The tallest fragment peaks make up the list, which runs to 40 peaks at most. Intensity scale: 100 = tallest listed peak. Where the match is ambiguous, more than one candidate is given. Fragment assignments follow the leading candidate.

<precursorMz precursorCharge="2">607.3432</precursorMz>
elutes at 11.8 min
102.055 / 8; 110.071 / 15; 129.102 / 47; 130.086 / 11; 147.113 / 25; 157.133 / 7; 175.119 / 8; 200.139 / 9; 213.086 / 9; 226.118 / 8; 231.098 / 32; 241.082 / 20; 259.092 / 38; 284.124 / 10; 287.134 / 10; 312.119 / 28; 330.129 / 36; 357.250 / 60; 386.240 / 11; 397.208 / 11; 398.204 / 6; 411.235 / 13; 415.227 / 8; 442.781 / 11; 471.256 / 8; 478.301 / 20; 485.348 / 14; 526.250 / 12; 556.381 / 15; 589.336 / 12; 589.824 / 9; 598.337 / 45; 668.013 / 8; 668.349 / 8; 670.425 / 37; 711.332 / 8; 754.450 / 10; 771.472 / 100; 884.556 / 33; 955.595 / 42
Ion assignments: 175.119 is y1, 754.450 is b7, 129.102 is a2, 598.337 is precursor-18^2+
Rank 1: VGNIRLTGNNR - tentative, 60% or anything else - tentative, 40%

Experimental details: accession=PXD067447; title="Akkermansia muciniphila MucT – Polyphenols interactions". Species: Akkermansia muciniphila ATCC BAA-835. Experimental condition: strain: MucT (ATCC BAA-835); material: cells; medium: basal medium; treatment: vehicle control; time: 21 h. The digesting enzyme was trypsin. Fragmentation was carried out by HCD, with Orbitrap Exploris 480 as the instrument.